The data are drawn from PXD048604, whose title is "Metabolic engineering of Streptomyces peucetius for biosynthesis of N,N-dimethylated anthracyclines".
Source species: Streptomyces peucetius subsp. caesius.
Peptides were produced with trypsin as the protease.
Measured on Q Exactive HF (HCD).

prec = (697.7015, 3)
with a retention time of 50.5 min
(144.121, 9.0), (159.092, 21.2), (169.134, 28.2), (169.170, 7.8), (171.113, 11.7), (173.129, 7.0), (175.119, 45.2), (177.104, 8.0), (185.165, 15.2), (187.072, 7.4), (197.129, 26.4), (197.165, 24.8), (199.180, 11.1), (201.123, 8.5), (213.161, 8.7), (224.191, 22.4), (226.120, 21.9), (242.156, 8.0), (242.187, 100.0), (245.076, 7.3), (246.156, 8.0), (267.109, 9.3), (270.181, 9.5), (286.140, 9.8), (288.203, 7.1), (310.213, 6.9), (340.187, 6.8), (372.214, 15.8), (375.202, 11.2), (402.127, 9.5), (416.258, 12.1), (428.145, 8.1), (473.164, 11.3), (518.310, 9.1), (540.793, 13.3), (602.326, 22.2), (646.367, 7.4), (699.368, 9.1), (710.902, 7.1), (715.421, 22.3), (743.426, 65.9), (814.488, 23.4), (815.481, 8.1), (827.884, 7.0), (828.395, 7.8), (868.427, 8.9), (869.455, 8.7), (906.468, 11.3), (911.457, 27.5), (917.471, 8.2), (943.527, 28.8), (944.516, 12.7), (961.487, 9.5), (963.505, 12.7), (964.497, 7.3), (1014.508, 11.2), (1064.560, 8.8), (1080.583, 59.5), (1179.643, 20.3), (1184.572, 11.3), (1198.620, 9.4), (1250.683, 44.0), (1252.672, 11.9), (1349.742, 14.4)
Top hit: [+57.0215]-LVDGNDAVAVHEVLGEAVAR
Match probability: 85%
Precursor error: +3.4 ppm; Matched intensity: 50%; Bonds covered: 14 of 19; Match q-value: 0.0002; Protein: Pyruvate dehydrogenase (Acetyl-transferring) E1 component subunit alpha (pdhA, A0ABY6IHU1); Taxon: Streptomyces peucetius; Residues the ladder does not order: D3-D6, G15-E16, A17-V18
Marked peaks:
* 242.187 = a2
* 1080.583 = y10
* 175.119 = y1
* 1250.683 = y12
* 943.527 = y9
* 911.457 = y18 2+
* 814.488 = y8
* 715.421 = y7
* 602.326 = y6
* 1179.643 = y11
* 185.165 = internal-VL-CO
* 1349.742 = y13
* 540.793 = y10 2+
* 416.258 = y4
* 171.113 = b1
* 286.140 = internal-DAV
* 270.181 = b2
* 402.127 = internal-DGND
* 267.109 = internal-HE
* 213.161 = internal-VL
* 246.156 = y2
* 187.072 = internal-DA
* 710.902 = y14 2+